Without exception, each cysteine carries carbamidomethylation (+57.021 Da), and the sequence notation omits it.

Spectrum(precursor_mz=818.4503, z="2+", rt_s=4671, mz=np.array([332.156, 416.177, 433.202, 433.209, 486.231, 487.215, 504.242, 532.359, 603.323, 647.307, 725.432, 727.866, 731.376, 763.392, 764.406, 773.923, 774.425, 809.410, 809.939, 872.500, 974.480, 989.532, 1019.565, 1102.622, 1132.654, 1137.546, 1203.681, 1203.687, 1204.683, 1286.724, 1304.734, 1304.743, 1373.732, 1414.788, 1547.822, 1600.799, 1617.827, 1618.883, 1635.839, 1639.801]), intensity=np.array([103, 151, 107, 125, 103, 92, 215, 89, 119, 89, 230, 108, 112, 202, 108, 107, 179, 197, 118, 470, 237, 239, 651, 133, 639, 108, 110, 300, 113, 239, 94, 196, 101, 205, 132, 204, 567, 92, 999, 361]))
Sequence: KIQNQLFFIATQNA (very high, 99%)
Mods: none | Molecular formula: C75H118N20O21 | Precursor error: +4.9 ppm | Share of listed intensity explained: 47% | Source protein: Tail fiber protein (A0A6M4B7C7) | Position in protein: 79-92 | Cleavage: one end was not made by the enzyme | Residues whose order the peaks leave open: K1-L6, Q12-N13
Ions assigned: [(1019.565, "b8"), (1132.654, "b9"), (872.500, "b7"), (1203.687, "b10"), (1286.724, "b11-18"), (725.432, "b6"), (504.242, "y5"), (1414.788, "b12-18"), (774.425, "b13^2+ isotope"), (416.177, "y4-17"), (809.939, "precursor-17^2+"), (1204.683, "b10 isotope"), (433.202, "y4"), (773.923, "b13^2+"), (332.156, "y3"), (486.231, "y5-18"), (1304.734, "b11"), (487.215, "y5-17")]

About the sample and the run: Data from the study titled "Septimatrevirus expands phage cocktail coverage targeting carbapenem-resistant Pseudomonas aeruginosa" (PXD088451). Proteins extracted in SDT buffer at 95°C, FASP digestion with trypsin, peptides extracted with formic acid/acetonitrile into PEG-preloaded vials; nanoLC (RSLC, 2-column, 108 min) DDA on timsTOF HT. Proteolysis was carried out with trypsin. The experiment used timsTOF HT as its mass spectrometer.